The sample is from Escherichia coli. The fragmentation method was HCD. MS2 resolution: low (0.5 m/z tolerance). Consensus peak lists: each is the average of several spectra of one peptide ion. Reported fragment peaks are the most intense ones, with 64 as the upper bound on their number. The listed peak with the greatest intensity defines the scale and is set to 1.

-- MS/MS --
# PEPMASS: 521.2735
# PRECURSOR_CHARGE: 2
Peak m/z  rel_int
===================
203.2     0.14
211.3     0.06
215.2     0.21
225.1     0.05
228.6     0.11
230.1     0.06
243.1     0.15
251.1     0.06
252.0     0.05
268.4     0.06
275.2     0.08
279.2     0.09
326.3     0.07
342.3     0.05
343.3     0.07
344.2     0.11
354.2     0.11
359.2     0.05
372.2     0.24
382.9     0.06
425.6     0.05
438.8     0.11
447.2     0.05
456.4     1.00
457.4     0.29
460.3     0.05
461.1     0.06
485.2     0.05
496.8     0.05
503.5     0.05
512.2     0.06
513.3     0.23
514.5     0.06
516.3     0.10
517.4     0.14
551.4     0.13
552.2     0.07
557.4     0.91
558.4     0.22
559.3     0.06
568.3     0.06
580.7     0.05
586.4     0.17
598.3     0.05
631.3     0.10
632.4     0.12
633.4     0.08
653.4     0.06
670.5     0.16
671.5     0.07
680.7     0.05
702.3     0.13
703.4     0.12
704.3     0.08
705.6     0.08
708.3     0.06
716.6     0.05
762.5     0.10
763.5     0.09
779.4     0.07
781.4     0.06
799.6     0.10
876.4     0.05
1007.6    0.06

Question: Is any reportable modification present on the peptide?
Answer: Yes - cyclisation to pyroglutamate on Q1.

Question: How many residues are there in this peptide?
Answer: 9 amino acid residues.

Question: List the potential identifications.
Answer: Q(-17.03)MEITPAIR
Conf.: almost certain
Alternative assignments: none in contention

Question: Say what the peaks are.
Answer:
a2	215.2
b2-H2O	225.1
y4++	228.6
b2	243.1
y5++	279.2
y3-NH3	342.3
a3	344.2
b3-H2O	354.2
y3	359.2
b3	372.2
y4	456.4
y4 M+1	457.4
b4	485.2
y5	557.4
y5 M+1	558.4
b5-H2O	568.3
b5	586.4
y6-NH3	653.4
y6	670.5
y6 M+1	671.5
y7	799.6

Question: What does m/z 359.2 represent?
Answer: The peak at m/z 359.2 is y3: the last 3 residues (AIR), charge 1+.

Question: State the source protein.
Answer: Ribosome-associated inhibitor A (raiA, P0AD49), residues 9 to 17.